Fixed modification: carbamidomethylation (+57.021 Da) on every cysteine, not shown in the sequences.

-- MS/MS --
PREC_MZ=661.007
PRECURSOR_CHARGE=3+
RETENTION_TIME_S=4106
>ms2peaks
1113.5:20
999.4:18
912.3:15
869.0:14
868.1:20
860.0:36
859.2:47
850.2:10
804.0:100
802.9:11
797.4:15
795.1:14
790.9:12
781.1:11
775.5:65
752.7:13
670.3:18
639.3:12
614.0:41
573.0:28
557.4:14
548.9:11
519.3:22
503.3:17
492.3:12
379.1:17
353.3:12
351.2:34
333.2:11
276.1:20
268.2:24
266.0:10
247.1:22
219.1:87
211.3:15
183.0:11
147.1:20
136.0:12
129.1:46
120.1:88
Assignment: VFQGPLILNSDYDSREK (99%)
PTMs: none
Calculated monoisotopic mass: 1979.9953 Da
Interpreted peaks: 147.1 = y_1, 276.1 = y_2, 519.3 = y_4, 797.4 = y_6, 912.3 = y_7, 999.4 = y_8, 1113.5 = y_9, 557.4 = y_9 2+, 614.0 = y_10 2+, 670.3 = y_11 2+, 804.0 = y_14 2+, 868.1 = y_15 2+, 247.1 = b_2, 492.3 = b_9 2+, 129.1 = y_1-H2O, 795.1 = y_14-H2O 2+, 219.1 = a_2, 775.5 = b_14 2+ or y_13 2+, 120.1 = imm. F, 136.0 = imm. Y

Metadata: The study covers Rhizobium sp. Leaf68 and Sphingomonas sp. Leaf257. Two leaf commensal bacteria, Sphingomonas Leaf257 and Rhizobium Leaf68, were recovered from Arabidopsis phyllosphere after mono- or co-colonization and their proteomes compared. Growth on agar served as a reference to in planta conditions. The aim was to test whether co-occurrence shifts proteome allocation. Peptides were generated by digestion with trypsin. Measured on Orbitrap Fusion (HCD). Fragments were measured at unit resolution, so match them within 0.5 m/z.